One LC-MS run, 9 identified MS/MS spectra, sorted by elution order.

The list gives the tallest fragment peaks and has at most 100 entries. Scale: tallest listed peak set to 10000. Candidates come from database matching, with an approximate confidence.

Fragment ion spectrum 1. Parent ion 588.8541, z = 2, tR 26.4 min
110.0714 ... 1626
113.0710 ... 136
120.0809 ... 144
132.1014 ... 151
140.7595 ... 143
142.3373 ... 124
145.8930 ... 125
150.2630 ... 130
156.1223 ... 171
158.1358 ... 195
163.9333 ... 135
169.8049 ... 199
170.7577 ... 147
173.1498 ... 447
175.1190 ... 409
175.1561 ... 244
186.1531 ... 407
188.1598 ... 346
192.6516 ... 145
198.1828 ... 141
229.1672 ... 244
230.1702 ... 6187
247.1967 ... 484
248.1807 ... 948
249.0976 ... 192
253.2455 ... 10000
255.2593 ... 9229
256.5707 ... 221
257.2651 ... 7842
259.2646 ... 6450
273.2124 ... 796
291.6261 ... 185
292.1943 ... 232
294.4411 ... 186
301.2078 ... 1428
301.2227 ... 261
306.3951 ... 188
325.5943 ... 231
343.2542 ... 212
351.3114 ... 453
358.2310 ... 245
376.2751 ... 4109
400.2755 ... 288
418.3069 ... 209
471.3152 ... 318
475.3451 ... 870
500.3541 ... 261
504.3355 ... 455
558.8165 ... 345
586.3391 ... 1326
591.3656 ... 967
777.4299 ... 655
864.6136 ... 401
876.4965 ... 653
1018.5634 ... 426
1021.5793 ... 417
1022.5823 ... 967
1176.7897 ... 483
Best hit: [TMT6plex]-AVADSGAK[TMT6plex]
Confidence: confident
Other contenders: none found
Precursor mass error: +1.8 ppm
Intensity explained: 26%
Order not shown by the fragments: G6-A7
Peaks accounted for: whole tag at 230.17; a1 at 273.21; b1 at 301.21; y1 at 376.28; b2 at 400.28; b3 at 471.32; y3 at 504.34; b4 at 586.34; y4 at 591.37; y6 at 777.43; y7 at 876.50

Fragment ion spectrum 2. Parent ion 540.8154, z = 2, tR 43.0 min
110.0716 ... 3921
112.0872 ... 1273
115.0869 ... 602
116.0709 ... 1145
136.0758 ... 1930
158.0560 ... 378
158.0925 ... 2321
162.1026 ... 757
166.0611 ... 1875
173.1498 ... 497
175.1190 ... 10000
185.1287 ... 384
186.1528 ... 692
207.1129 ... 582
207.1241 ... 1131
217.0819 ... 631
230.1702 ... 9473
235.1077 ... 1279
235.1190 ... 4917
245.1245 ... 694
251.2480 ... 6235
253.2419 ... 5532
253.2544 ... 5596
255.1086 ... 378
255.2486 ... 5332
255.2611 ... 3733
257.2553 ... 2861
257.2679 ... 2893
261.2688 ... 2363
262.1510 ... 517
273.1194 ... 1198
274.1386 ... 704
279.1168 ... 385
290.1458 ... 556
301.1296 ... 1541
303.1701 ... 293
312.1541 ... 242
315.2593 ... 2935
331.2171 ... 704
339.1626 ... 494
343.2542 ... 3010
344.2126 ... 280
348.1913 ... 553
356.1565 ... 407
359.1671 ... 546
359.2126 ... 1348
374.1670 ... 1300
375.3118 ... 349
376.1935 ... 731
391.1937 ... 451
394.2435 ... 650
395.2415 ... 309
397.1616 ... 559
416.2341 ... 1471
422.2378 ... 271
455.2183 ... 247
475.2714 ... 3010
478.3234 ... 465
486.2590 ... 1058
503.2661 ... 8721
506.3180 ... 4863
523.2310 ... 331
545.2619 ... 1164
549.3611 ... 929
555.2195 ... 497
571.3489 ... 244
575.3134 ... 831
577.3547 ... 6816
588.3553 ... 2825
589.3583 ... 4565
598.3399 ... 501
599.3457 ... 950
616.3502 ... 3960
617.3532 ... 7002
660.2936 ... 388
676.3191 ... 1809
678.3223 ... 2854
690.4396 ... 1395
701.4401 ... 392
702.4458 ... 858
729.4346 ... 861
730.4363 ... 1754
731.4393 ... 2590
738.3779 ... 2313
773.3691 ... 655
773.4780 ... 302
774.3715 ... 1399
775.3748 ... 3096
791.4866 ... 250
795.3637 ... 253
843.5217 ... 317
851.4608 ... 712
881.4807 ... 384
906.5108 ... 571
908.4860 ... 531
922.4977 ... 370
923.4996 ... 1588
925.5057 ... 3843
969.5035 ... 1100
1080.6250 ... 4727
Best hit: [TMT6plex]-IYAITDR
Confidence: confident
Other contenders: none found
Precursor mass error: -1.4 ppm
Intensity explained: 32%
Order not shown by the fragments: none
Peaks accounted for: immonium R-17 at 112.09; immonium Y at 136.08; y1-17 at 158.09; y1 at 175.12; whole tag at 230.17; y2-17 at 273.12; y2 at 290.15; a1 at 315.26; b1 at 343.25; int YAI at 348.19; y3-17 at 374.17; y3 at 391.19; a2 at 478.32; b2 at 506.32; a3 at 549.36; y5 at 575.31; b3 at 577.35; b4 at 690.44; y6 at 738.38; b5-18 at 773.48; b5 at 791.49; b6 at 906.51; precursor at 1080.63

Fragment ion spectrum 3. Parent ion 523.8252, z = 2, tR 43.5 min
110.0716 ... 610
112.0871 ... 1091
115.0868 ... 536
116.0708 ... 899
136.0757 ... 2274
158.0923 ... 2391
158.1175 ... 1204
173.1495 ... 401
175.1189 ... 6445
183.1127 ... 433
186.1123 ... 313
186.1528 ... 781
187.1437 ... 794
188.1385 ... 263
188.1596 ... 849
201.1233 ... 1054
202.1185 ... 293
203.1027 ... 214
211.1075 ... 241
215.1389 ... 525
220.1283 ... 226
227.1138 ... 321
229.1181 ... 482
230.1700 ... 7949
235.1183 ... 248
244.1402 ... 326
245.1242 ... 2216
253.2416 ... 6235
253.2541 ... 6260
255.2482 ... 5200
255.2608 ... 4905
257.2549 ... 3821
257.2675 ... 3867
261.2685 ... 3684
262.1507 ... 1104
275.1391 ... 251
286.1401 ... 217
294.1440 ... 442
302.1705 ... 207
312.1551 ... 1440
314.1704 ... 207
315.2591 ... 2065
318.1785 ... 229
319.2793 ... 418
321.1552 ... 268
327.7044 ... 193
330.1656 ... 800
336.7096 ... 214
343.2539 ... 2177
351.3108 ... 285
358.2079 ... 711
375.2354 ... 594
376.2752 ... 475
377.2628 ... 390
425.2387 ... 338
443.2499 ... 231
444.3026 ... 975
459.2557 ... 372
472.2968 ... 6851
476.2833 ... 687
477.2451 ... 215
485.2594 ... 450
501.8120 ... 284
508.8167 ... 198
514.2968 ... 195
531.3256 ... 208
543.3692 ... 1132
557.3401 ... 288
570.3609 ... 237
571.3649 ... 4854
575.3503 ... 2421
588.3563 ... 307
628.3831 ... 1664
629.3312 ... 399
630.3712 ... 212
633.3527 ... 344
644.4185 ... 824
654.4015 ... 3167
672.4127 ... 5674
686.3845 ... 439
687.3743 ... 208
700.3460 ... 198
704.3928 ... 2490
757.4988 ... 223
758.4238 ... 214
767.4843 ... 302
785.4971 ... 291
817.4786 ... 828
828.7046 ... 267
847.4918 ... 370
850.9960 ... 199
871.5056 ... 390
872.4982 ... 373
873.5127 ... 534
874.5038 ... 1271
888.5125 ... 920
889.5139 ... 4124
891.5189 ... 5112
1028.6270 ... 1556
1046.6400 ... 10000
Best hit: [TMT6plex]-IEVTISR
Confidence: confident
Other contenders: none found
Precursor mass error: +2.3 ppm
Intensity explained: 50%
Order not shown by the fragments: none
Peaks accounted for: immonium R-17 at 112.09; y1-17 at 158.09; y1 at 175.12; whole tag at 230.17; y2-18 at 244.14; y2-17 at 245.12; y2 at 262.15; int TIS at 302.17; int EVT-18 at 312.16; a1 at 315.26; int EVT at 330.17; b1 at 343.25; y3-17 at 358.21; y3 at 375.24; int EVTI at 443.25; a2 at 444.30; y4-17 at 459.26; b2 at 472.30; y4 at 476.28; a3 at 543.37; y5-18 at 557.34; b3 at 571.36; y5 at 575.35; a4 at 644.42; b4-18 at 654.40; b4 at 672.41; y6-18 at 686.38; y6 at 704.39; a5 at 757.50; b5-18 at 767.48; b5 at 785.50; precursor at 1046.64

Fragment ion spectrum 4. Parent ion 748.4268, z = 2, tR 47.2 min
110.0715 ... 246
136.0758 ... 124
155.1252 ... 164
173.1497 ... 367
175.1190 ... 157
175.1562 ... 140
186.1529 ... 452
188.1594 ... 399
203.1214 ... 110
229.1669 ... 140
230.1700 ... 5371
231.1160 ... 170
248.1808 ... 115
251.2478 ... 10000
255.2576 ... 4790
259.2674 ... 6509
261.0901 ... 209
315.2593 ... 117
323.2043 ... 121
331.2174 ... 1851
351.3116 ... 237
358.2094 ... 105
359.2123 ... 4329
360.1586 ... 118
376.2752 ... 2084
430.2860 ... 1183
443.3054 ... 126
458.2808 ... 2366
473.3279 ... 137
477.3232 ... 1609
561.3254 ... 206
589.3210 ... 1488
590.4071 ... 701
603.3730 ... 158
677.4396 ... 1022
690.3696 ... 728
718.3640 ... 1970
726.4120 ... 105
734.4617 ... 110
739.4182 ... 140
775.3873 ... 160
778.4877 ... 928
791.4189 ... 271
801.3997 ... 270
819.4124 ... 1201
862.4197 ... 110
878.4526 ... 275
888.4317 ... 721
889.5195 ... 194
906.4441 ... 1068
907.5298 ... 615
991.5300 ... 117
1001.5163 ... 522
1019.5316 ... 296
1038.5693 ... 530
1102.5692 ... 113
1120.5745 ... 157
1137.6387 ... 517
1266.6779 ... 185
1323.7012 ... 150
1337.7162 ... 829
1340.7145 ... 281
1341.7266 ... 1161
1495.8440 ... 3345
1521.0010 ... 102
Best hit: [TMT6plex]-EVMETSLTK[TMT6plex]
Confidence: confident
Other contenders: none found
Precursor mass error: +1.4 ppm
Intensity explained: 57%
Order not shown by the fragments: none
Peaks accounted for: int VM-28 at 203.12; whole tag at 230.17; int VM at 231.12; int ME at 261.09; a1 at 331.22; b1 at 359.21; int VME at 360.16; y1 at 376.28; a2 at 430.29; b2 at 458.28; y2 at 477.32; a3 at 561.33; b3 at 589.32; y3 at 590.41; y4 at 677.44; a4 at 690.37; b4 at 718.36; precursor-18^2+ at 739.42; y5 at 778.49; a5 at 791.42; b5-18 at 801.40; b5 at 819.41; a6 at 878.45; b6-18 at 888.43; y6-18 at 889.52; b6 at 906.44; y6 at 907.53; a7 at 991.53; b7-18 at 1001.52; b7 at 1019.53; y7 at 1038.57; b8-18 at 1102.57; b8 at 1120.57; y8 at 1137.64; precursor at 1495.84

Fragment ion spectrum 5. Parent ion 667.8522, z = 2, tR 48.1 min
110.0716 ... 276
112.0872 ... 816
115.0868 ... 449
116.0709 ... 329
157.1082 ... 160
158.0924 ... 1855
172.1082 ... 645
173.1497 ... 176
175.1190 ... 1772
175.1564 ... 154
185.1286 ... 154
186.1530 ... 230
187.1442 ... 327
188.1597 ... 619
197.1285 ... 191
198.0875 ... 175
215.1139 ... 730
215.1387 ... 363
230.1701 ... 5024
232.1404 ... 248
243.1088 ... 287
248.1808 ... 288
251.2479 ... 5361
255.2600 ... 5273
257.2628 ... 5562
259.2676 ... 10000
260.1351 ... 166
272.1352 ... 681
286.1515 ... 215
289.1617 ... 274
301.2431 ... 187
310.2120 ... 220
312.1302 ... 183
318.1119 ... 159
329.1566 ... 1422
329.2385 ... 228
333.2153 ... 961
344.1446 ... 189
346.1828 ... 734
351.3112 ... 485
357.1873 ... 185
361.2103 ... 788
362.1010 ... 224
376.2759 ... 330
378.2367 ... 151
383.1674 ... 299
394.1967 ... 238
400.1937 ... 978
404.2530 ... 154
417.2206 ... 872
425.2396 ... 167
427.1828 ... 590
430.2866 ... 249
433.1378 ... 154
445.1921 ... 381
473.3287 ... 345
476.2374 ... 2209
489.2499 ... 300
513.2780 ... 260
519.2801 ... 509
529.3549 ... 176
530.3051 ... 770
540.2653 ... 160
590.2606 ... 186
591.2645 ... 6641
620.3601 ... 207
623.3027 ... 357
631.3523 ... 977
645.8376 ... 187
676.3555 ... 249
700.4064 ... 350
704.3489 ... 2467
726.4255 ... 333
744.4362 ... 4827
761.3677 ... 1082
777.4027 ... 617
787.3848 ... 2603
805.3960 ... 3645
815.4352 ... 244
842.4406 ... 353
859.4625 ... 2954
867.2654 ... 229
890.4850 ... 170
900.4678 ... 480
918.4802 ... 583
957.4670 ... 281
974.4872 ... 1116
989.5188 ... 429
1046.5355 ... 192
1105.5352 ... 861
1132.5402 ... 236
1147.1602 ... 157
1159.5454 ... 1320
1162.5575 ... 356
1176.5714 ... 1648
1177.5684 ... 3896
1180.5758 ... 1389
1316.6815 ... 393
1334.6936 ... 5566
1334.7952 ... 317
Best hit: [TMT6plex]-MDDLTIAGGGR
Confidence: confident
Other contenders: none found
Precursor mass error: +2.7 ppm
Intensity explained: 54%
Order not shown by the fragments: none
Peaks accounted for: immonium R-17 at 112.09; y1-18 at 157.11; y1-17 at 158.09; y1 at 175.12; int IA at 185.13; int LT-28 at 187.14; int LT-18 at 197.13; y2-17 at 215.11; int LT at 215.14; whole tag at 230.17; y2 at 232.14; int AGGG at 243.11; y3-17 at 272.14; y3 at 289.16; y4-17 at 329.16; a1 at 333.22; int DDL at 344.14; y4 at 346.18; b1 at 361.21; y5-17 at 400.19; y5 at 417.22; int DDLT at 445.19; b2 at 476.24; y6-17 at 513.28; y6 at 530.31; b3 at 591.26; y7 at 631.35; a4 at 676.36; b4 at 704.35; y8-18 at 726.43; y8 at 744.44; a5 at 777.40; b5-18 at 787.38; b5 at 805.40; y9-17 at 842.44; y9 at 859.46; a6 at 890.49; b6-18 at 900.47; b6 at 918.48; y10-17 at 957.47; y10 at 974.49; b7 at 989.52; b8 at 1046.54; precursor at 1334.69

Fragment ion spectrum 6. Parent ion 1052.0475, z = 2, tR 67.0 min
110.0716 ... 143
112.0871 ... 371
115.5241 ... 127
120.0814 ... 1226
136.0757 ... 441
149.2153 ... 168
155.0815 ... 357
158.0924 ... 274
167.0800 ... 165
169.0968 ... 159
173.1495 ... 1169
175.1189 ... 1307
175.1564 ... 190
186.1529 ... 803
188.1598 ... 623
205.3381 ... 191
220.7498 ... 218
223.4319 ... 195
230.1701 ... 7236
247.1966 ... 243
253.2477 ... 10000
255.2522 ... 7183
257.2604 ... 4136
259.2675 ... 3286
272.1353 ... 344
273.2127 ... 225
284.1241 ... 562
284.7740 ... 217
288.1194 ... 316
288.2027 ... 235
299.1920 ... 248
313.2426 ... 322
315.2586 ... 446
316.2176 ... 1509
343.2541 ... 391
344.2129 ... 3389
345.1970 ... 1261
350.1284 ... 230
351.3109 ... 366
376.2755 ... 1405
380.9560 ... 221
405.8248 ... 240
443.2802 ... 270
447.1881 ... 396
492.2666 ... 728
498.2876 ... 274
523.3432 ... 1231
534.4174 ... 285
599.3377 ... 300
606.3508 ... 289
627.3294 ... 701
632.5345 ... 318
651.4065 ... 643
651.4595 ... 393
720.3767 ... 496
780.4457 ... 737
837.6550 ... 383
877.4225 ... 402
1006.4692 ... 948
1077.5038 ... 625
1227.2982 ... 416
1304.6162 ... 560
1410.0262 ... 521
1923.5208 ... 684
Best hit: [TMT6plex]-NPGEYSEAFVEQFK[TMT6plex]
Confidence: confident
Other contenders: none found
Precursor mass error: +3.7 ppm
Intensity explained: 35%
Order not shown by the fragments: P2-G3, Y5-S6, F9-V10
Peaks accounted for: immonium F at 120.08; immonium Y at 136.08; whole tag at 230.17; int PGE at 284.12; int SEA at 288.12; a1 at 316.22; b1 at 344.21; y1 at 376.28; int PGEY at 447.19; b3 at 498.29; y2 at 523.34; a4 at 599.34; b4 at 627.33; y3 at 651.41; y4 at 780.45; b6 at 877.42; b7 at 1006.47; b8 at 1077.50

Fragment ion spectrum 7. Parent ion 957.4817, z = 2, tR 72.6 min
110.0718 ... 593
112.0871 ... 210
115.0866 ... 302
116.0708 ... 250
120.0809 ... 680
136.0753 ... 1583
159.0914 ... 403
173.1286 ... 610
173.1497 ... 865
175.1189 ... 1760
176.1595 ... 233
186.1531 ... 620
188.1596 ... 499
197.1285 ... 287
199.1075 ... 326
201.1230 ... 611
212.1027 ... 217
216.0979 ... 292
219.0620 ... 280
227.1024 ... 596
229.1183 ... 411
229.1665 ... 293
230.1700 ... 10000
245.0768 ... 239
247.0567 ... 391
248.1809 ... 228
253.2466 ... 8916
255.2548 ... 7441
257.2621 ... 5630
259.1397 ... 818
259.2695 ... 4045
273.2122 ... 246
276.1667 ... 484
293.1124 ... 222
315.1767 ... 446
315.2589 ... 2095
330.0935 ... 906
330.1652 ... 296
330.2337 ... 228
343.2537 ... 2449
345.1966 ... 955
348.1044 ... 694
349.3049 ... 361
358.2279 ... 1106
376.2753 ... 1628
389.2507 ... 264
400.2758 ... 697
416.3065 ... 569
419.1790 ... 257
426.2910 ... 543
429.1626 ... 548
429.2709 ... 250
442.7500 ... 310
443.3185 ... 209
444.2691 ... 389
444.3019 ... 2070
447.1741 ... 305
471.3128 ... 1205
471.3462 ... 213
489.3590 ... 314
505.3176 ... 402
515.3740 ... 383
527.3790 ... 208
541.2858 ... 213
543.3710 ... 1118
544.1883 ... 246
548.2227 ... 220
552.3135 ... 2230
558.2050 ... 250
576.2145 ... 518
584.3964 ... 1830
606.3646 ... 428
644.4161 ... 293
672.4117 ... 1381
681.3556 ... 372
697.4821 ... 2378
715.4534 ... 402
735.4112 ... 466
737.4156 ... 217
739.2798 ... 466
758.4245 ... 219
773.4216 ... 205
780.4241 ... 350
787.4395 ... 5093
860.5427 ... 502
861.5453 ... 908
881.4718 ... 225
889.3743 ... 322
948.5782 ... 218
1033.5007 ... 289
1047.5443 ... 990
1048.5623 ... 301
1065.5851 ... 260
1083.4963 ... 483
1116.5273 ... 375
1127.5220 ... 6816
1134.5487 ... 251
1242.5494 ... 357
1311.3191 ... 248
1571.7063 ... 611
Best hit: [+229.1629]-LTVEDPC[+45.9877]TVEYITR
Confidence: fairly confident
Other contenders: none found
Peaks accounted for: immonium R-17 at 112.09; immonium Y at 136.08; y1 at 175.12; whole tag at 230.17; y2-17 at 259.14; y2 at 276.17; a1 at 315.26; int PC[+45.9877]T-18 at 330.09; int TVE at 330.17; b1 at 343.25; int PC[+45.9877]T at 348.10; y3 at 389.25; a2 at 416.31; b2-18 at 426.29; b2 at 444.30; int PC[+45.9877]TV at 447.17; a3 at 515.37; b3 at 543.37; y4 at 552.31; int PC[+45.9877]TVE at 576.21; a4 at 644.42; b4 at 672.41; y5 at 681.36; int PC[+45.9877]TVEY at 739.28; y6 at 780.42; b5 at 787.44; y7 at 881.47; b8-18 at 1116.53; y9 at 1127.52; y10 at 1242.55; y13 at 1571.71

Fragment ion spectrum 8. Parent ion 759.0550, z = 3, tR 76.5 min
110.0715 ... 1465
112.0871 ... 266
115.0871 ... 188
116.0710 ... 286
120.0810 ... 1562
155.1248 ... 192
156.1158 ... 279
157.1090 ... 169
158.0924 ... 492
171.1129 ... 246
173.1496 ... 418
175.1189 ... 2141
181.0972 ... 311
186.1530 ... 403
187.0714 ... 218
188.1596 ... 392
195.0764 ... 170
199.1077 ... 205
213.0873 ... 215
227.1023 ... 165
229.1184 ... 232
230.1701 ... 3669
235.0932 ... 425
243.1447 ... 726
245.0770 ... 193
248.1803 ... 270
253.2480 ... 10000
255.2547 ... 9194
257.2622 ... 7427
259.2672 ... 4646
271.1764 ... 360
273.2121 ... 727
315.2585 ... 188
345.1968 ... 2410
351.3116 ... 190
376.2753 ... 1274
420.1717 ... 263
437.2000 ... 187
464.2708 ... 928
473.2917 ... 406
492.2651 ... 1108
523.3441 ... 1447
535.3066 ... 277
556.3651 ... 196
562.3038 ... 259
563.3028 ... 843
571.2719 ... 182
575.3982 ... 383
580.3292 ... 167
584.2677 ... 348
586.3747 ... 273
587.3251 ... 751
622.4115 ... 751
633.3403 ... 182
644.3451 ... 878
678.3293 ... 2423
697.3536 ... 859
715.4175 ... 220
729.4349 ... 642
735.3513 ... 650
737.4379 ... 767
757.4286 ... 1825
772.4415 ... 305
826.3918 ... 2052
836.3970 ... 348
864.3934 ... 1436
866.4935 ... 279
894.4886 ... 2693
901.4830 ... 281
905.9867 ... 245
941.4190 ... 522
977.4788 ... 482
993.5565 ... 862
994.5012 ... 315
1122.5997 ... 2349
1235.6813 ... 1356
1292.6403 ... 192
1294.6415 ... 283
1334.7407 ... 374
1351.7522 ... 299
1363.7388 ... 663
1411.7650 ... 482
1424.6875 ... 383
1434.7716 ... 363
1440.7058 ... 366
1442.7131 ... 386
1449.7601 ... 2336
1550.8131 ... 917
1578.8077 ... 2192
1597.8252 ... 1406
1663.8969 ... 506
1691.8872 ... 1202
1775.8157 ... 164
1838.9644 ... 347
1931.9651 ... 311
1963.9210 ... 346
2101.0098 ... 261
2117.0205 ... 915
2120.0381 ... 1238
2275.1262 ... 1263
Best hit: [+229.1629]-DFADGELK[+229.1629]DELFC[+45.9877]IR
Confidence: fairly confident
Other contenders: none found
Peaks accounted for: immonium R-17 at 112.09; immonium F at 120.08; y1-18 at 157.11; y1-17 at 158.09; y1 at 175.12; whole tag at 230.17; y2-17 at 271.18; b1 at 345.20; y3-17 at 420.17; y3 at 437.20; a2 at 464.27; b2 at 492.27; a3 at 535.31; b3 at 563.30; y4 at 584.27; int LK[+229.1629]D at 586.37; b4 at 678.33; y5 at 697.35; int ELK[+229.1629]D at 715.42; b5 at 735.35; y6 at 826.39; a6 at 836.40; b6 at 864.39; y7 at 941.42; b7 at 977.48; b8 at 1334.74; y9 at 1411.77; b9 at 1449.76; a10 at 1550.81; b10 at 1578.81; y11 at 1597.83; a11 at 1663.90; b11 at 1691.89; b12 at 1838.96
Probably mixed in: [TMT6plex]-ELDGIHVELQATDPTEM[Oxidation]GLDVFK[TMT6plex] [z=4] - y1 at 376.28; y2 at 523.34; b3 at 587.33; y3 at 622.41; b4 at 644.35; y4 at 737.44; b5 at 757.43; b6 at 894.49; b7 at 993.56; b8 at 1122.60; b9 at 1235.68; b10 at 1363.74; b11 at 1434.77

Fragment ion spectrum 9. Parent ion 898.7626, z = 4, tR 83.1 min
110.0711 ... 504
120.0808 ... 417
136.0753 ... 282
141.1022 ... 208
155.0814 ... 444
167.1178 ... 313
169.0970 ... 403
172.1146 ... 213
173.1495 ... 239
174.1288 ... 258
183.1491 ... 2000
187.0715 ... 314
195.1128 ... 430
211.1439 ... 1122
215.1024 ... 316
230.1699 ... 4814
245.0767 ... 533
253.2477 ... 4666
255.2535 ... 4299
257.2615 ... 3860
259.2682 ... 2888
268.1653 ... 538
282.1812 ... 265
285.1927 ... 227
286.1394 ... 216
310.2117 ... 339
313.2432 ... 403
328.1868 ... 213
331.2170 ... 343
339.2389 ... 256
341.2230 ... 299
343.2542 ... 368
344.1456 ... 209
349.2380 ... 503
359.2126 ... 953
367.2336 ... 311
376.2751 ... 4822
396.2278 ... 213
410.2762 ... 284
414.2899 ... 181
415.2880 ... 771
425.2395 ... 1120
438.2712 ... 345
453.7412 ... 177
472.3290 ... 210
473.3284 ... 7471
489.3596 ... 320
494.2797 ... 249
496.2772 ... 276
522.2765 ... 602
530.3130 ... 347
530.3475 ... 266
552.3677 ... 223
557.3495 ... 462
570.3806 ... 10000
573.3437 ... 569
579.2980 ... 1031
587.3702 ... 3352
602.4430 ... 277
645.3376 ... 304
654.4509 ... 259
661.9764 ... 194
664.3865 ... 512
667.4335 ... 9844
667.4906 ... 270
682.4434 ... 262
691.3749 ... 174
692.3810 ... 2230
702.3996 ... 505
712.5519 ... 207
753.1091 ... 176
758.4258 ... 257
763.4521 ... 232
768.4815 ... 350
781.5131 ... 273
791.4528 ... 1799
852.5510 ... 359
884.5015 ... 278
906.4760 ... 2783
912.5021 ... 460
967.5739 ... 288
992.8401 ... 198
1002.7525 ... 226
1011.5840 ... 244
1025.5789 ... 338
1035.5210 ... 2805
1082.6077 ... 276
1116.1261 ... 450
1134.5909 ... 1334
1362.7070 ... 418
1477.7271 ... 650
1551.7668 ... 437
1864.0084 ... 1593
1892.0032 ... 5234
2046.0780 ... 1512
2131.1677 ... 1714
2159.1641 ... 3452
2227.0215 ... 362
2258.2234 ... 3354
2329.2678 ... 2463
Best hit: [TMT6plex]-EYGLVDEVIDDGK[TMT6plex]PGLVAPIVDATPPPK[TMT6plex]
Confidence: confident
Other contenders: none found
Precursor mass error: +4.4 ppm
Intensity explained: 72%
Order not shown by the fragments: I9-D10, G12-K13, P14-G15, P19-A23
Peaks accounted for: immonium Y at 136.08; int AP-28 at 141.10; int PG at 155.08; int PP-28 at 167.12; int AP at 169.10; int PI-28 at 183.15; int DA at 187.07; int PP at 195.11; int PI at 211.14; int VD at 215.10; whole tag at 230.17; int DE at 245.08; int PGL at 268.17; int API at 282.18; int VDA at 286.14; int PIV at 310.21; int LVD at 328.19; a1 at 331.22; int VDE at 344.15; b1 at 359.21; int PGLV at 367.23; y1 at 376.28; int GK[TMT6plex] at 415.29; int PIVD at 425.24; int PGLVA at 438.27; y2 at 473.33; a2 at 494.28; int PIVDA at 496.28; b2 at 522.28; int DGK[TMT6plex] at 530.31; y3-18 at 552.37; y3 at 570.38; b3 at 579.30; int DDGK[TMT6plex] at 645.34; a4 at 664.39; y4 at 667.43; b4 at 692.38; a5 at 763.45; y5 at 768.48; b5 at 791.45; b6 at 906.48; b7 at 1035.52; b8 at 1134.59; b10 at 1362.71; b11 at 1477.73; a13 at 1864.01; b13 at 1892.00; b15 at 2046.08; a16 at 2131.17; b16 at 2159.16; b17 at 2258.22; b18 at 2329.27

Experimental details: The sample is from Lathyrus oleraceus subsp. oleraceus. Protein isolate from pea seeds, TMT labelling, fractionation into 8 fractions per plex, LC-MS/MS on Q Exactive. The proteins were cleaved with trypsin. Which instrument? Q Exactive.